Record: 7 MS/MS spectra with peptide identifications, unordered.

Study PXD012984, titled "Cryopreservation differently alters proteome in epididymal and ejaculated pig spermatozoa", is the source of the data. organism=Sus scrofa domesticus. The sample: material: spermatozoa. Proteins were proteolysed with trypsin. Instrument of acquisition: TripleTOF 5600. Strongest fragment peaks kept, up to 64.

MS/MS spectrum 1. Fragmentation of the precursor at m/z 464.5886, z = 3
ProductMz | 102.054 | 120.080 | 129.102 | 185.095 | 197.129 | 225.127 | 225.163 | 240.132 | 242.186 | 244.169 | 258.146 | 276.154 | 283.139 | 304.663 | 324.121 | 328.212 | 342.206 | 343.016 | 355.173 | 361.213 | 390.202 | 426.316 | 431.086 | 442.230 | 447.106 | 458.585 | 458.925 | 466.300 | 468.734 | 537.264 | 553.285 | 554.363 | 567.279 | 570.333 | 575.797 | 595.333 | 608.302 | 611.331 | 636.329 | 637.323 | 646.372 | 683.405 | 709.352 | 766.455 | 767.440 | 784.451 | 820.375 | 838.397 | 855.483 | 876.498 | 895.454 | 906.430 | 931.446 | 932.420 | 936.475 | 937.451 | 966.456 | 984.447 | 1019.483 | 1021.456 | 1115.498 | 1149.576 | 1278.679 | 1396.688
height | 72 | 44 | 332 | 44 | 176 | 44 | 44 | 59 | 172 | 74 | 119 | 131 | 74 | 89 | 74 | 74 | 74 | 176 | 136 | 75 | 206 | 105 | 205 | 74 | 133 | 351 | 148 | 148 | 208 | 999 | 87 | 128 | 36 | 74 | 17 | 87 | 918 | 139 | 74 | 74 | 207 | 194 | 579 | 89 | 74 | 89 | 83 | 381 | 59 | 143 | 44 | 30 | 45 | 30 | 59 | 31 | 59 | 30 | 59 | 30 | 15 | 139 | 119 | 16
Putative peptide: LKIAQETAFNEK
How sure: firm, 99%
Other contenders: none
Modifications: none | Chemical formula: C62H102N16O20 | Calculated monoisotopic mass: 1390.7456 Da | Cleavages seen: 9 of 11 | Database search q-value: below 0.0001
Marked peaks: 276.154 is y2+ | 390.202 is y3+ | 537.264 is y4+ | 608.302 is y5+ | 709.352 is y6+ | 355.173 is y6++ | 838.397 is y7+ | 966.456 is y8+ | 575.797 is y10++ | 1278.679 is y11+ | 242.186 is b2+ | 426.316 is b4+ | 554.363 is b5+ | 683.405 is b6+ | 342.206 is b6++ | 784.451 is b7+ | 855.483 is b8+ | 129.102 is y1-H2O+ | 258.146 is y2-H2O+ | 820.375 is y7-H2O+ | 1019.483 is y9-H2O+ | 567.279 is y10-NH3++ | 225.163 is b2-NH3+ | 766.455 is b7-H2O+ | 767.440 is b7-NH3+ | 458.585 is parent-H2O+++ | 442.230 is internal-IAQE | 102.054 is Imm-E | 120.080 is Imm-F

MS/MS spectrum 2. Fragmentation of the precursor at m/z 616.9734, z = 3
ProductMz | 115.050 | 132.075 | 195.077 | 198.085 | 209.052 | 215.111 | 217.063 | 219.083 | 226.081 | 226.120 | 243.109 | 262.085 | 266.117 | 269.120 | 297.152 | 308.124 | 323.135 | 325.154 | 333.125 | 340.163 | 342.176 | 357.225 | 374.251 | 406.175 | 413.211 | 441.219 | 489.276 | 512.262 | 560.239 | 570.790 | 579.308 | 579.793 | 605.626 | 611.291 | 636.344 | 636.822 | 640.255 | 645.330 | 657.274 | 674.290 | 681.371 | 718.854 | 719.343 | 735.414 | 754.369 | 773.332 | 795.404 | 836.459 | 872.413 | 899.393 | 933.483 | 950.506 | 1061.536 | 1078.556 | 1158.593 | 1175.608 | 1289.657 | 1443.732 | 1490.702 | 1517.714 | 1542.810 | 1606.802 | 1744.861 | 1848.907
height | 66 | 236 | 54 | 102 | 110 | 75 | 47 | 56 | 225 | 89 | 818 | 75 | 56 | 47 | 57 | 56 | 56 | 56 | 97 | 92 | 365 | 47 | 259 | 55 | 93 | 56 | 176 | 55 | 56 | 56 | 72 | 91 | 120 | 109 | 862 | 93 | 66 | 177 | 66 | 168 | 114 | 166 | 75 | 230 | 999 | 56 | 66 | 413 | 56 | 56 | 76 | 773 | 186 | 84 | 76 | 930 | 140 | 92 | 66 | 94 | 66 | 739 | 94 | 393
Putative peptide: NQVAM[+15.9949]NPQNTVFDAKR
How sure: firm, 99%
Other contenders: none
Modifications: oxidation on M5 | Chemical formula: C77H125N25O26S | Calculated monoisotopic mass: 1847.8948 Da | Cleavages seen: 12 of 15 | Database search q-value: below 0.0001
Marked peaks: 374.251 is y3+ | 489.276 is y4+ | 636.344 is y5+ | 735.414 is y6+ | 836.459 is y7+ | 950.506 is y8+ | 1078.556 is y9+ | 1175.608 is y10+ | 1289.657 is y11+ | 645.330 is y11++ | 718.854 is y12++ | 754.369 is y13++ | 1606.802 is y14+ | 243.109 is b2+ | 342.176 is b3+ | 413.211 is b4+ | 560.239 is b5+ | 674.290 is b6+ | 899.393 is b8+ | 357.225 is y3-NH3+ | 933.483 is y8-NH3+ | 1061.536 is y9-NH3+ | 1158.593 is y10-NH3+ | 579.308 is y10-H2O++ | 579.793 is y10-NH3++ | 636.822 is y11-NH3++ | 1443.732 is y13-CH4SO+ | 1490.702 is y13-NH3+ | 226.081 is b2-NH3+ | 325.154 is b3-NH3+ | 657.274 is b6-NH3+ | 215.111 is a2+ | 611.291 is parent-NH3+++ | 1848.907 is parent+ | 226.120 is internal-PQ | 262.085 is internal-M[+15.9949]N | 340.163 is internal-NPQ

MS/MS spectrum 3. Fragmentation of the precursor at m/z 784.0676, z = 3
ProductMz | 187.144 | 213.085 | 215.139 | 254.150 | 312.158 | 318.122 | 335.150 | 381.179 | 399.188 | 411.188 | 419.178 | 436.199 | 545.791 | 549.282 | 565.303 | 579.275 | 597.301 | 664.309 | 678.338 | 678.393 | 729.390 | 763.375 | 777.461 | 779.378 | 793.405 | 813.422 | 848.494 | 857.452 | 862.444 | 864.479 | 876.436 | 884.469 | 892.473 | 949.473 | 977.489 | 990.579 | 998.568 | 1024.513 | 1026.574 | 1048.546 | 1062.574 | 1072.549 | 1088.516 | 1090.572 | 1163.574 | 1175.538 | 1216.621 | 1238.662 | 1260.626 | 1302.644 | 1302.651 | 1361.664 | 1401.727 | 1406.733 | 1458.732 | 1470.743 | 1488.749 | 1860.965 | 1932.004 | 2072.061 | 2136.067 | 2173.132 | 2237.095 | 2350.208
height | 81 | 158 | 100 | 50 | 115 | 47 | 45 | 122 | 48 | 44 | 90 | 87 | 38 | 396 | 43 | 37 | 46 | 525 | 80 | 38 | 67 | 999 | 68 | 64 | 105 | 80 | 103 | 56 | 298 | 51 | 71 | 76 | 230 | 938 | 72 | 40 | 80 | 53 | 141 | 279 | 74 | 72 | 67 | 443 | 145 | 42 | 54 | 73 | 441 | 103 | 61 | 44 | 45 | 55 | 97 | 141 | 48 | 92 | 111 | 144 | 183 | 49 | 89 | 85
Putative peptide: LTGM[+15.9949]AFRVPTPDVSVVDLTC[+57.0215]R
How sure: firm, 99%
Other contenders: none
Modifications: oxidation on M4 and carbamidomethylation on C20 | Chemical formula: C101H168N28O32S2 | Calculated monoisotopic mass: 2349.1821 Da | Cleavages seen: 18 of 20 | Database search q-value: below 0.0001
Marked peaks: 335.150 is y2+ | 436.199 is y3+ | 549.282 is y4+ | 664.309 is y5+ | 763.375 is y6+ | 862.444 is y7+ | 949.473 is y8+ | 1048.546 is y9+ | 1163.574 is y10+ | 1260.626 is y11+ | 1361.664 is y12+ | 1458.732 is y13+ | 857.452 is y15++ | 1860.965 is y16+ | 1932.004 is y17+ | 2136.067 is y19+ | 2237.095 is y20+ | 215.139 is b2+ | 793.405 is b7+ | 892.473 is b8+ | 1090.572 is b10+ | 545.791 is b10++ | 1302.651 is b12+ | 1401.727 is b13+ | 1488.749 is b14+ | 318.122 is y2-NH3+ | 2072.061 is y19-CH4SO+ | 254.150 is b3-H2O+ | 1026.574 is b10-CH4SO+ | 1072.549 is b10-H2O+ | 1470.743 is b14-H2O+ | 187.144 is a2+ | 864.479 is a8+ | 1062.574 is a10+ | 213.085 is internal-PD | 312.158 is internal-PDV | 399.188 is internal-PDVS | 411.188 is internal-PTPD

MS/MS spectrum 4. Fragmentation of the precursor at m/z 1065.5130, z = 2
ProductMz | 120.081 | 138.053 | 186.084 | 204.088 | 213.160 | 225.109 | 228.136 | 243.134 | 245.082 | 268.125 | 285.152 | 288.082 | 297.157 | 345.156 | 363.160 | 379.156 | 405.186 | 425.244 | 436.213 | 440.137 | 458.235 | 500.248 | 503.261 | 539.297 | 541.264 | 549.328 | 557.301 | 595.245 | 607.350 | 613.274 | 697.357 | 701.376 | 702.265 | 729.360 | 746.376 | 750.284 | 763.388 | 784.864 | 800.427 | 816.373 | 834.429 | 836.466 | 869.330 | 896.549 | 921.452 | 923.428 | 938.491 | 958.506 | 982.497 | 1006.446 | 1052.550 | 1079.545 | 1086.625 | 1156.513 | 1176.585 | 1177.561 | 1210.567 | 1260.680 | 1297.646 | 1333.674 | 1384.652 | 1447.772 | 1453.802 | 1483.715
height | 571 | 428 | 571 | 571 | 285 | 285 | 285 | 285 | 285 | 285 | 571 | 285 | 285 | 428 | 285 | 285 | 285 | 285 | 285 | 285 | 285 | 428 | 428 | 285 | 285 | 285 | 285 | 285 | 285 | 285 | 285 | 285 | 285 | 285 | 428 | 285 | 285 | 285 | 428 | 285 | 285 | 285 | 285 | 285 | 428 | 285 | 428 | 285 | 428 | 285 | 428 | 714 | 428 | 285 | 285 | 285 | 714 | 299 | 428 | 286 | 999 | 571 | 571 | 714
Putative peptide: NAVSQFVSSMSASADVLAMSK
How sure: good, 90%
Other contenders: none
Modifications: none | Chemical formula: C89H148N24O32S2 | Calculated monoisotopic mass: 2129.0133 Da | Cleavages seen: 11 of 20 | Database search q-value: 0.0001
Marked peaks: 436.213 is y4+ | 763.388 is y7+ | 834.429 is y8+ | 921.452 is y9+ | 1079.545 is y11+ | 1210.567 is y12+ | 1384.652 is y14+ | 1483.715 is y15+ | 923.428 is y18++ | 186.084 is b2+ | 285.152 is b3+ | 500.248 is b5+ | 746.376 is b7+ | 268.125 is b3-NH3+ | 729.360 is b7-NH3+ | 816.373 is b8-NH3+ | 363.160 is internal-SQF | 120.081 is Imm-F

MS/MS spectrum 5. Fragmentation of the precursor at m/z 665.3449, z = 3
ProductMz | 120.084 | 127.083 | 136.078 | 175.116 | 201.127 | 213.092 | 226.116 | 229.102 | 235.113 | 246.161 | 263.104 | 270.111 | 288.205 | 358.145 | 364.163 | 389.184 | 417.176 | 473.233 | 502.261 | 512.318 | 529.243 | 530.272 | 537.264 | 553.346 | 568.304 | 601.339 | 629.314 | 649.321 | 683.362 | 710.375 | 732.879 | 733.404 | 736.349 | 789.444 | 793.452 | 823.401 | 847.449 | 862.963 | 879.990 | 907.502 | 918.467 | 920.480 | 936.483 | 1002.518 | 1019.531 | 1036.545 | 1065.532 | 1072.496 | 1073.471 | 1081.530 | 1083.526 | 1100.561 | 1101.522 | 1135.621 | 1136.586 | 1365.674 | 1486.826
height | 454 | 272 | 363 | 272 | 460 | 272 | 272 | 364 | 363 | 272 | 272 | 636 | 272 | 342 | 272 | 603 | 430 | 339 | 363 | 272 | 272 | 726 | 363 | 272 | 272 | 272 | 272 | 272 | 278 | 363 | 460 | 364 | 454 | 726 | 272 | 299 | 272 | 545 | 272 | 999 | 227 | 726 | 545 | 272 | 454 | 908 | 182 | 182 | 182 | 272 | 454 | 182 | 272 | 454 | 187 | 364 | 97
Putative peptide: GPDFLVTEVENGGFLGSKK
How sure: firm, 99%
Other contenders: none
Modifications: none | Chemical formula: C90H140N22O29 | Calculated monoisotopic mass: 1993.0157 Da | Cleavages seen: 9 of 18 | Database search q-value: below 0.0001
Marked peaks: 793.452 is y8+ | 907.502 is y9+ | 1036.545 is y10+ | 1135.621 is y11+ | 568.304 is y11++ | 1365.674 is y13+ | 683.362 is y13++ | 732.879 is y14++ | 789.444 is y15++ | 862.963 is y16++ | 920.480 is y17++ | 270.111 is b3+ | 417.176 is b4+ | 201.127 is y4-H2O++ | 1019.531 is y10-NH3+ | 389.184 is a4+ | 120.084 is Imm-F

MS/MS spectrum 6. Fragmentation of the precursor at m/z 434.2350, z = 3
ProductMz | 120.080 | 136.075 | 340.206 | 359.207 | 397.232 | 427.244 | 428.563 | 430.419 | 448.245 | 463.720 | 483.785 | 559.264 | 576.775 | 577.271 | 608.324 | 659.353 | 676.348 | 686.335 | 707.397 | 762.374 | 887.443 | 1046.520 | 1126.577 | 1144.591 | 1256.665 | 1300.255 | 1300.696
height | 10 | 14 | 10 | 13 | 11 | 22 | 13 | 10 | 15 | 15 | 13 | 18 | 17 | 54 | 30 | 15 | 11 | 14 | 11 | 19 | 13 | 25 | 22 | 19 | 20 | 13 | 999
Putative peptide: TRRPNVELC[+57.0215]R
How sure: firm, 99%
Other contenders: none
Modifications: carbamidomethylation on C9 | Chemical formula: C52H93N21O16S | Calculated monoisotopic mass: 1299.6830 Da | Cleavages seen: 6 of 9 | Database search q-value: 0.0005
Marked peaks: 577.271 is y4+ | 676.348 is y5+ | 887.443 is y7+ | 427.244 is b7++ | 483.785 is b8++ | 1126.577 is b9+ | 559.264 is y4-H2O+ | 397.232 is b3-NH3+ | 608.324 is b5-NH3+ | 707.397 is b6-NH3+ | 428.563 is parent-NH3+++ | 1300.696 is parent+

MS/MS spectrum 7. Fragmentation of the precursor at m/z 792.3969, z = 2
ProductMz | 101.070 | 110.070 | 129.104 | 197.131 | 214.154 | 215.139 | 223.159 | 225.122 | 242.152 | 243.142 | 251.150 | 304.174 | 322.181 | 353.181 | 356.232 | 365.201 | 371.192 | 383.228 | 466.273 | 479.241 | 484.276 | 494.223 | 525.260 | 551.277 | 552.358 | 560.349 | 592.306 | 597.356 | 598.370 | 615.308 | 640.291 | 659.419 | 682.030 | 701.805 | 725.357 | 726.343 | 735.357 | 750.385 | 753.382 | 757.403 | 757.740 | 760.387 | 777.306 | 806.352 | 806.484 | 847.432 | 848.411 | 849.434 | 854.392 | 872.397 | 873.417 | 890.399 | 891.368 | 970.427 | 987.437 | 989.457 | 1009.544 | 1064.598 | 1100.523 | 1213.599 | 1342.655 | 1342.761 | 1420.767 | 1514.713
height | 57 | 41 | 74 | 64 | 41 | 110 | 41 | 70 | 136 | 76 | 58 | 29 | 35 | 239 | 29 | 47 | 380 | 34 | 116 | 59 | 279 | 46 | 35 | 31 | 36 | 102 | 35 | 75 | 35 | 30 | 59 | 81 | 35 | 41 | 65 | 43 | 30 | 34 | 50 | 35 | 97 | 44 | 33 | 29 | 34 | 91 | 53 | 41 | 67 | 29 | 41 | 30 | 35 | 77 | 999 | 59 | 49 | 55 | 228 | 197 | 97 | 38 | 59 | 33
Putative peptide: EIQIIPLQRDDED
How sure: good, 90%
Other contenders: none
Modifications: none | Chemical formula: C67H110N18O26 | Calculated monoisotopic mass: 1582.7839 Da | Cleavages seen: 4 of 12 | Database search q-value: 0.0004
Marked peaks: 777.306 is y6+ | 987.437 is y8+ | 494.223 is y8++ | 1100.523 is y9+ | 1213.599 is y10+ | 371.192 is b3+ | 484.276 is b4+ | 597.356 is b5+ | 225.122 is b2-H2O+ | 353.181 is b3-H2O+ | 466.273 is b4-H2O+ | 215.139 is a2+ | 214.154 is internal-IQ-CO | 242.152 is internal-IQ | 725.357 is internal-PLQRDD | 101.070 is Imm-Q